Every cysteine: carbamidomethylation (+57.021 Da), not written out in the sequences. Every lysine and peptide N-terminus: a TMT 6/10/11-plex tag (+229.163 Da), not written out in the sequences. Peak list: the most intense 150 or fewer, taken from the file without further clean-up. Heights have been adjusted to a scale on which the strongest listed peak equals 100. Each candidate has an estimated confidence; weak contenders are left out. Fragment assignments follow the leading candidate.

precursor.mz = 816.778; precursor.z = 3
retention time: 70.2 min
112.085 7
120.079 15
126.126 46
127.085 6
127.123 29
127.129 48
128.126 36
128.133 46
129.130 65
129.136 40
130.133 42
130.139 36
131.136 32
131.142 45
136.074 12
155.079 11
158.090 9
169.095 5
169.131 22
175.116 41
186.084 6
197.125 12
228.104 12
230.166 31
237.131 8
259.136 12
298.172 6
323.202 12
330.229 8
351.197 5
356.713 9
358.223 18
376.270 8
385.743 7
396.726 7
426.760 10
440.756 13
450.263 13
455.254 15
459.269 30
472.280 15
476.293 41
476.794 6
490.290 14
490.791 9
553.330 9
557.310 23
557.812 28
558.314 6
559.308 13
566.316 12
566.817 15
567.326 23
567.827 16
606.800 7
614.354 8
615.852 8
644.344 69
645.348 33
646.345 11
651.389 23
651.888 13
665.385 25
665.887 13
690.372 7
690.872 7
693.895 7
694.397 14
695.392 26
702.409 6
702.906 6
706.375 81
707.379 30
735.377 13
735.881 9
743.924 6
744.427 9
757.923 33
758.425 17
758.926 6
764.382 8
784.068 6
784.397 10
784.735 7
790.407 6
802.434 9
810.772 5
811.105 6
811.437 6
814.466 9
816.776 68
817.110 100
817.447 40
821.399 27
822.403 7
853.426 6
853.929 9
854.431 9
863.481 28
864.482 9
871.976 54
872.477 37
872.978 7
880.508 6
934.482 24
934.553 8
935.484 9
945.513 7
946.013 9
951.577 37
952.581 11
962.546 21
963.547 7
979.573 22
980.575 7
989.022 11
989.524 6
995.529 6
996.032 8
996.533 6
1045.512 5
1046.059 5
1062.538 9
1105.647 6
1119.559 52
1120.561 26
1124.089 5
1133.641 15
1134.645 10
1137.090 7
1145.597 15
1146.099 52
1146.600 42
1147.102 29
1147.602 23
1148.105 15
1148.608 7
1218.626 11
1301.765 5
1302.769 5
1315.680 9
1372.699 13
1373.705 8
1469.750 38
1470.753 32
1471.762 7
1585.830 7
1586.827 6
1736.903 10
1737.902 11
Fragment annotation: 175.12 [y1] | 472.28 [y4] | 559.31 [y5] | 706.38 [y6] | 821.40 [y7] | 934.48 [y8] | 1062.54 [y9] | 1119.56 [y10] | 1218.63 [y11] | 1315.68 [y12] | 1372.70 [y13] | 1469.75 [y14] | 735.38 [y14++] | 1736.90 [y17] | 995.53 [y19++] | 1046.06 [y20++] | 358.22 [b1] | 459.27 [b2] | 356.71 [b4++] | 880.51 [b6] | 440.76 [b6++] | 979.57 [b7] | 490.29 [b7++] | 1133.64 [b9] | 567.33 [b9++] | 615.85 [b10++] | 665.39 [b11++] | 693.90 [b12++] | 757.92 [b13++] | 814.47 [b14++] | 871.98 [b15++] | 945.51 [b16++] | 989.02 [b17++] | 158.09 [y1-NH3] | 259.14 [y2-NH3] | 455.25 [y4-NH3] | 1045.51 [y9-NH3] | 695.39 [b4-NH3] | 396.73 [b5-NH3++] | 863.48 [b6-NH3] | 962.55 [b7-NH3] | 330.23 [a1] | 951.58 [a7] | 1105.65 [a9] | 810.77 [p-H2O+++] | 816.78 [p+++] | 127.09 [internal PG-CO] | 155.08 [internal PG] | 169.10 [internal PA] | 169.13 [internal VP-CO] | 186.08 [internal GQ] | 197.13 [internal VP] | 298.17 [internal PVT] | 351.20 [internal VPGP] | 112.09 [R-NH3 immonium] | 120.08 [F immonium] | 230.17 [cleaved tag] | 126.13 [reporter] | 127.12 [reporter] | 127.13 [reporter] | 128.13 [reporter] | 128.13 [reporter] | 129.13 [reporter] | 129.14 [reporter] | 130.13 [reporter] | 130.14 [reporter] | 131.14 [reporter] | 131.14 [reporter] | 490.79 [b7++ 13C] | 567.83 [b9++ 13C] | 665.89 [b11++ 13C] | 707.38 [y6 13C] | 735.88 [y14++ 13C] | 758.43 [b13++ 13C] | 758.93 [b13++ 13C2] | 811.11 [p-H2O+++ 13C] | 811.44 [p-H2O+++ 13C2] | 817.11 [p+++ 13C] | 817.45 [p+++ 13C2] | 822.40 [y7 13C] | 864.48 [b6-NH3 13C] | 872.48 [b15++ 13C] | 872.98 [b15++ 13C2] | 935.48 [y8 13C] | 946.01 [b16++ 13C] | 952.58 [a7 13C] | 963.55 [b7-NH3 13C] | 980.58 [b7 13C] | 989.52 [b17++ 13C] | 996.03 [y19++ 13C] | 996.53 [y19++ 13C2] | 1120.56 [y10 13C] | 1134.65 [b9 13C] | 1373.71 [y13 13C] | 1470.75 [y14 13C] | 1471.76 [y14 13C2] | 1737.90 [y17 13C]
Call: QTPRPAVPGPVGQLDFSPVTR 99%
Matched intensity: 73%; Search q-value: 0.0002; Measured neutral mass: 2447.312 Da; Order not fixed by the main ion series: P3-R4, P5-A6, P18-T20

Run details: Taxon: Mus musculus. Sample details: run type: fraction series; material: striatum; mixed conditions: vehicle + L-dopa and sitagliptin + L-dopa; fraction: fraction 09. Protease used: trypsin. Fragmentation was carried out by HCD, with Orbitrap Exploris 240 as the instrument.